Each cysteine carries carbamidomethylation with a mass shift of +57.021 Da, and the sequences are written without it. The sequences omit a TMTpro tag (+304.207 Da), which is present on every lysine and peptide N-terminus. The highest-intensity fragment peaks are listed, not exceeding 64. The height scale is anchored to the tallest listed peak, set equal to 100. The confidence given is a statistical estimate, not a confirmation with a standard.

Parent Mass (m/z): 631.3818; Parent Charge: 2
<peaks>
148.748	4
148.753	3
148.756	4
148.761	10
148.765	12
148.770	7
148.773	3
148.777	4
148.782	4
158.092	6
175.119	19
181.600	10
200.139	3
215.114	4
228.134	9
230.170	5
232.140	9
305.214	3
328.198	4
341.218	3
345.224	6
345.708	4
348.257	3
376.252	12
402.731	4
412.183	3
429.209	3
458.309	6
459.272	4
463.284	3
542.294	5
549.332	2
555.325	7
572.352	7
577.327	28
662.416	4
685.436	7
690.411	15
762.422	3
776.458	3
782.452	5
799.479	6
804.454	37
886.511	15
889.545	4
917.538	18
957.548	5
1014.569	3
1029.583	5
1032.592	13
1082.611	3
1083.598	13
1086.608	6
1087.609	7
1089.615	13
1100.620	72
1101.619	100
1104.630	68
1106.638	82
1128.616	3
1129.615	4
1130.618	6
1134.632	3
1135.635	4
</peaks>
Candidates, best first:
#1 ASNLNLIGR | very high
Theoretical neutral mass: 1260.7475 Da; Explained intensity: 32%; Bonds covered: 8 of 8; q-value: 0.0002; Organism: Mus musculus; Observed mass: 1260.749 Da
Peaks accounted for:
m/z 158.092: y1-NH3
m/z 175.119: y1
m/z 215.114: y2-NH3
m/z 232.140: y2
m/z 305.214: whole tag
m/z 328.198: y3-NH3
m/z 341.218: internal-LNL
m/z 345.224: y3
m/z 348.257: a1
m/z 376.252: b1
m/z 429.209: internal-SNLN
m/z 458.309: y4
m/z 463.284: b2
m/z 549.332: a3
m/z 555.325: y5-NH3
m/z 572.352: y5
m/z 577.327: b3
m/z 662.416: a4
m/z 685.436: y6
m/z 690.411: b4
m/z 776.458: a5
m/z 782.452: y7-NH3
m/z 799.479: y7
m/z 804.454: b5
m/z 886.511: y8
m/z 889.545: a6
m/z 917.538: b6

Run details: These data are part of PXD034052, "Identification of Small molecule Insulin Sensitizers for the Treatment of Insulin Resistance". The sample was taken from Mus musculus. Experimental condition: multiplex: pooled TMTpro-16plex channels of mixed experimental conditions. Enzyme: trypsin. MS2 spectra: HCD, acquired on Orbitrap Eclipse.